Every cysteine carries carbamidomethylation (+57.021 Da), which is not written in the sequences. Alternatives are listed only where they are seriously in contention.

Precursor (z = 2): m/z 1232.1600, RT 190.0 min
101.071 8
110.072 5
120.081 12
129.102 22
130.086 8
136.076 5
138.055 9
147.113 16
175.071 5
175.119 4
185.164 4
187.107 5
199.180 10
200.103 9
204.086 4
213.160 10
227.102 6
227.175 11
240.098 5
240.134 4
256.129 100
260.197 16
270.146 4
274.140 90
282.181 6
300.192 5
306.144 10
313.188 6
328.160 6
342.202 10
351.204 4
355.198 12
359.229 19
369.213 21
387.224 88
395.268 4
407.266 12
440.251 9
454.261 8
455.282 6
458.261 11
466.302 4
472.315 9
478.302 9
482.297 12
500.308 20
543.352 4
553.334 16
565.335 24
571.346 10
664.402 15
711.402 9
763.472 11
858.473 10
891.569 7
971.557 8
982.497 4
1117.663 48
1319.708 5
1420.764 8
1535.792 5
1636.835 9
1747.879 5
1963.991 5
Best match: SSVLIAQQTDTSDPEKVVSAFLK (prob. 90%)
PTMs: none; Calculated mass: 2462.2904 Da; Protein match: Ran GTPase-activating protein 1 (RANGAP1, P46060); Position in protein: 453-475; Taxon: Homo sapiens; Observed mass: 2462.305 Da; Order not fixed by the main ion series: S12-D13, P14-E15
Identified fragments: 147.113 y_1, 260.197 y_2, 407.266 y_3, 478.302 y_4, 565.335 y_5, 664.402 y_6, 763.472 y_7, 891.569 y_8, 1117.663 y_10, 1319.708 y_12, 1420.764 y_13, 1535.792 y_14, 1636.835 y_15, 1963.991 y_18, 982.497 y_18^2+, 175.071 b_2, 274.140 b_3, 387.224 b_4, 500.308 b_5, 571.346 b_6, 129.102 y_1-H2O, 130.086 y_1-NH3, 1747.879 y_16-NH3, 256.129 b_3-H2O, 369.213 b_4-H2O, 482.297 b_5-H2O, 553.334 b_6-H2O, 359.229 a_4, 472.315 a_5, 543.352 a_6, 185.164 internal VL-CO, 187.107 internal SV, 199.180 internal LI-CO, 200.103 internal AQ, 213.160 internal VL, 227.102 internal PE, 227.175 internal LI, 282.181 internal SVL-H2O, 300.192 internal SVL, 306.144 internal SAF, 313.188 internal IAQ, 328.160 internal AQQ, 355.198 internal PEK, 101.071 Imm-Q, 120.081 Imm-F

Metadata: Sampled organism(s): Homo sapiens. Conditions of this sample: strain: ZR-75-1; material: cultured breast cancer cells; health: breast carcinoma cell line; method: label-free LC-MS/MS, Q Exactive. enzyme=trypsin. The fragmentation method was HCD.